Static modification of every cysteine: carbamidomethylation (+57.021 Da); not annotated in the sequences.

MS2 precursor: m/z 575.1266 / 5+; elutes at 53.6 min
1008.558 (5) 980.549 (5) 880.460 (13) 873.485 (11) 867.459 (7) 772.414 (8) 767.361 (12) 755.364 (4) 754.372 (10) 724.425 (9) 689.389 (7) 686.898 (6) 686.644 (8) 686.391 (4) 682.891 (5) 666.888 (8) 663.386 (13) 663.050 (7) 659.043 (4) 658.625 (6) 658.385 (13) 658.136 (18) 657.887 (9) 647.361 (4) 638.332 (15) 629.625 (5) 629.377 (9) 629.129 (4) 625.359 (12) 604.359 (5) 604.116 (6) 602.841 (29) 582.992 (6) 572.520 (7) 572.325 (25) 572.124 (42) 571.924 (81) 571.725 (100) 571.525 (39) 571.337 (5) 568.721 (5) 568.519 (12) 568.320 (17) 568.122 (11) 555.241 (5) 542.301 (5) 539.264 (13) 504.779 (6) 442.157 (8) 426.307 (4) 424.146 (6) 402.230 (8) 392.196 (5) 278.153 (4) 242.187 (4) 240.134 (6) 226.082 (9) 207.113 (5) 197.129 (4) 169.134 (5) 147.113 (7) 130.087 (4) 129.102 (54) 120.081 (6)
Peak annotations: 147.113 (y1) | 278.153 (y2) | 392.196 (y3) | 539.264 (y4) | 638.332 (y5) | 880.460 (y7) | 1008.558 (y8) | 504.779 (y8++) | 602.841 (y10++) | 402.230 (y10+++) | 666.888 (y11++) | 873.485 (y15++) | 625.359 (y16+++) | 663.050 (y17+++) | 724.425 (y19+++) | 129.102 (y1-H2O) | 130.087 (y1-NH3) | 657.887 (y11-H2O++) | 226.082 (b2-H2O) | 442.157 (b4-H2O) | 555.241 (b5-H2O) | 754.372 (b7-H2O) | 755.364 (b7-NH3) | 867.459 (b8-H2O) | 980.549 (b9-H2O) | 647.361 (b12-H2O++) | 571.525 (prec-H2O^5) | 571.725 (prec-NH3^5) | 169.134 (int(PV-CO)) | 197.129 (int(PV)) | 242.187 (int(LK)) | 426.307 (int(LKAL)) | 120.081 (imm. F) | 571.924 (prec-NH3^5 M+1) | 572.124 (prec-NH3^5 M+2) | 572.325 (prec-NH3^5 M+3) | 658.385 (y11-H2O++ M+1) | 663.386 (y17+++ M+1)
Call: ENDTLKALLKANVEKPVKLEVFNMK, 0.99
Mods: none; Formula: C129H219N33O38S; Theoretical neutral mass: 2870.5940 Da; Error: +0.9 ppm; Explained intensity: 76%; Protein's organism: Homo sapiens; Residues whose order the peaks leave open: E1-K6, A7-L8, A11-E14, P16-V17, L19-E20

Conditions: organism=Homo sapiens. The enzyme used for digestion was trypsin. The method of fragmentation was HCD.